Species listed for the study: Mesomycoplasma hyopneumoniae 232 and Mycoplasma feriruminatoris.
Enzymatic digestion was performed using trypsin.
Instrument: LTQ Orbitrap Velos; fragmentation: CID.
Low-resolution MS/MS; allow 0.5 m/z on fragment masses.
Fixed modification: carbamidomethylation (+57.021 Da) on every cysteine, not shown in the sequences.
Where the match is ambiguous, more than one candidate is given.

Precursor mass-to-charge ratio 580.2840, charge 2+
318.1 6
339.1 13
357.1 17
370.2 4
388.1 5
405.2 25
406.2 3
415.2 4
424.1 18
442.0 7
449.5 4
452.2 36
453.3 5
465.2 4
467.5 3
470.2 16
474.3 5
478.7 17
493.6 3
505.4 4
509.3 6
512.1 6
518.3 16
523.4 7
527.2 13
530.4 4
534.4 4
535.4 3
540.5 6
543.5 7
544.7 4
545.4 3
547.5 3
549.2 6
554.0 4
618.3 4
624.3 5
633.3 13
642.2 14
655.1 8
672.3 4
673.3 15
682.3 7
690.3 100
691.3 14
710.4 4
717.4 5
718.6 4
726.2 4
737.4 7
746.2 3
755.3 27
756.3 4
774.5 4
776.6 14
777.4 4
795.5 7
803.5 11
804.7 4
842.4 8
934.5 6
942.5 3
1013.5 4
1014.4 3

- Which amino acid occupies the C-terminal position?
  K, lysine.

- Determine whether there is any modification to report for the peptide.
  Modified: yes (cyclisation to pyroglutamate on the N-terminus).

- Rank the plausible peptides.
  1. [-17.0265]-QTGSLGDISGNK: confident

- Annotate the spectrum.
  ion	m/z
y3+	318.1
b4-H2O+	339.1
b4+	357.1
y4-NH3+	388.1
y4+	405.2
y4+ isotope	406.2
b5-H2O+	452.2
b5+	470.2
b6-H2O+	509.3
y5+	518.3
b6+	527.2
b7-H2O+	624.3
y6+	633.3
b7+	642.2
y7-H2O+	672.3
y7-NH3+	673.3
y7+	690.3
y7+ isotope	691.3
b8-H2O+	737.4
b8+	755.3
b8+ isotope	756.3
y8+	803.5
b9+	842.4
b11+	1013.5